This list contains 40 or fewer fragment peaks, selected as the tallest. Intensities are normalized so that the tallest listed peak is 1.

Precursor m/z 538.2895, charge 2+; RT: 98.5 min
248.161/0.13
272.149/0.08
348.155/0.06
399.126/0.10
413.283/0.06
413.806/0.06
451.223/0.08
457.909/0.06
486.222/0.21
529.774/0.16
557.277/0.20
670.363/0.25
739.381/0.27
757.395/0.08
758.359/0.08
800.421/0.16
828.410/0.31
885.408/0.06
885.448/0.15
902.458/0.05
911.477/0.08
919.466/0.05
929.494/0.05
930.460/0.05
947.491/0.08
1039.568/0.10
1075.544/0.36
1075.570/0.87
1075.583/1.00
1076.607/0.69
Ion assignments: 248.161 y2, 919.466 y9, 486.222 b4, 557.277 b5, 670.363 b6, 757.395 b7, 828.410 b8, 902.458 y9-NH3, 739.381 b7-H2O, 529.774 precursor-NH3^2, 1075.570 precursor
Interpretation: RVDDALSATK
Confidence: 99%
Mods: none | Molecular formula: C44H78N14O17 | Monoisotopic mass: 1074.5669 Da | Precursor mass error: -2.3 ppm | Bonds covered: 6 of 9 | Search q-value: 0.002 | Protein match: Chaperonin GroEL (groEL, P42383) | Species: Helicobacter pylori | Specificity: one end was not made by the enzyme | Residues the ladder does not order: V2-D4, T9-K10

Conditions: Recorded for this sample: organism: Helicobacter pylori. Protein cleavage by trypsin.